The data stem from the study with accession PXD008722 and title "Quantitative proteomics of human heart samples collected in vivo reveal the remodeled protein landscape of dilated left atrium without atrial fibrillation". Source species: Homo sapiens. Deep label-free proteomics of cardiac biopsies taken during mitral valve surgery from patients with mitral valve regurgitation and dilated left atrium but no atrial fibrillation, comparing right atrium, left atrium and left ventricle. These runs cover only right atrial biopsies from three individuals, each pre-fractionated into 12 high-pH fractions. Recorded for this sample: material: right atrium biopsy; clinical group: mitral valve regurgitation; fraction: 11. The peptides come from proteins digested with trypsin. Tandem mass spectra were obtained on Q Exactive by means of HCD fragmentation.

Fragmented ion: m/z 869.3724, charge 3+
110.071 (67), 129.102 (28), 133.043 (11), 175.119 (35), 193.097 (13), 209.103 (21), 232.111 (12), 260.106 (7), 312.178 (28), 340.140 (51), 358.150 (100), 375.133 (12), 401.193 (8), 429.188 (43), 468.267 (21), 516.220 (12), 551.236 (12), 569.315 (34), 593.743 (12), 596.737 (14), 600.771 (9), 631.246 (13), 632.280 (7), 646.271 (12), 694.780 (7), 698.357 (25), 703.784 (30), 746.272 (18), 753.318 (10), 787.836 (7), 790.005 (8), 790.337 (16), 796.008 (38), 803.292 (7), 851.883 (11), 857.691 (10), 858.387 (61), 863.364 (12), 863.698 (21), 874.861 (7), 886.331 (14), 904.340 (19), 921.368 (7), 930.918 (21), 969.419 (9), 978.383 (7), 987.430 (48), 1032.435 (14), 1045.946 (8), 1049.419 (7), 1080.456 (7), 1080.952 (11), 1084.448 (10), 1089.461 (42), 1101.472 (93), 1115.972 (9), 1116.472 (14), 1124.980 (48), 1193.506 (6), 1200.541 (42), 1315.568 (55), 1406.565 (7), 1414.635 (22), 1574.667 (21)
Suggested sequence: GYHASDDGTKC(+57.02)VDVNEC(+57.02)ETGVHR [confident, 99%]
PTMs: carbamidomethylation on C11 and carbamidomethylation on C17
Mass error: +1.2 ppm
Cleavages seen: 20 of 22
Species: Homo sapiens
Order taken from the database: G1-Y2, G20-V21
Ions assigned: 110.07 imm. H, 133.04 imm. C(cam), 175.12 y1, 193.10 a2, 209.10 internal-HA, 232.11 internal-C(+57.02)V-CO, 260.11 internal-C(+57.02)V, 312.18 y2, 340.14 b3-H2O, 358.15 b3, 375.13 internal-C(+57.02)VD, 401.19 a4, 429.19 b4, 468.27 y4, 516.22 b5, 551.24 y9++, 569.32 y5, 596.74 b11++, 600.77 y10++, 631.25 b6, 646.27 b12++, 694.78 b13-H2O++, 698.36 y6, 703.78 b13++, 746.27 b7, 753.32 b14++, 787.84 y13++, 796.01 y21+++, 803.29 b8, 851.88 y14++, 858.39 y7, 863.36 precursor-H2O+++, 863.70 precursor-NH3+++, 874.86 b16++, 886.33 b9-H2O, 904.34 b9, 930.92 y16++, 969.42 y8-H2O, 987.43 y8, 1032.44 b10, 1045.95 y18++, 1080.46 y19-H2O++, 1080.95 y19-NH3++, 1084.45 y9-NH3, 1089.46 y19++, 1101.47 y9, 1115.97 y20-H2O++, 1116.47 y20-NH3++, 1124.98 y20++, 1193.51 y21++, 1200.54 y10, 1315.57 y11, 1406.57 b13, 1414.64 y12, 1574.67 y13